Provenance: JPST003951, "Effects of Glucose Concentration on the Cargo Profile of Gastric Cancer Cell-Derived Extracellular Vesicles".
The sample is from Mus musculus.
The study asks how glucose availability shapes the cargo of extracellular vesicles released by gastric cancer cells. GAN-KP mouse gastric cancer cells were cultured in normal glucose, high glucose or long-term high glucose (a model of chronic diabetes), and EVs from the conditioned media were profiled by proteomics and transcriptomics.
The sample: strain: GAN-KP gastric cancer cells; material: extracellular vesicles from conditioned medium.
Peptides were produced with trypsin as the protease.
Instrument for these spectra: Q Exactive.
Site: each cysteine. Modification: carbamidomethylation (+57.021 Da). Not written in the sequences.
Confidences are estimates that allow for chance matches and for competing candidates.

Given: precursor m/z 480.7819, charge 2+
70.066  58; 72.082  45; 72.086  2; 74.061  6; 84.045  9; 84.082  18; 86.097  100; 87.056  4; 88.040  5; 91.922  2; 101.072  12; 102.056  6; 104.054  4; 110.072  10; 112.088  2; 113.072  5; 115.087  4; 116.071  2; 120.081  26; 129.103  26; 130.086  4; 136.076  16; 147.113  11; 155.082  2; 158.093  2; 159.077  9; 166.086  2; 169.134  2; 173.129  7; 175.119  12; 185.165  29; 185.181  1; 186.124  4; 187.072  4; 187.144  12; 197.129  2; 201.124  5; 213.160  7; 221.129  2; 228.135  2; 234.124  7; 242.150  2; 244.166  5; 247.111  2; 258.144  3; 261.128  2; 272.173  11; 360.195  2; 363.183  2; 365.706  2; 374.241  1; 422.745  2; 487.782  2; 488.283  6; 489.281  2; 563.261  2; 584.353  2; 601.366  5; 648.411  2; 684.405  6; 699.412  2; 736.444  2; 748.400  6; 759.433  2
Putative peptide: LVM(ox)LNNLK 99%
PTMs: oxidation on M3 | Calculated mass: 959.5474 Da
Assigned peaks:
72.08  imm V
84.08  imm K-NH3
86.10  imm L/I
87.06  imm N
104.05  imm M
129.10  y1-H2O
130.09  y1-NH3
147.11  y1
185.17  a2
213.16  b2
360.20  b3
374.24  y3
488.28  y4
601.37  y5
684.41  y6-CH4SO
748.40  y6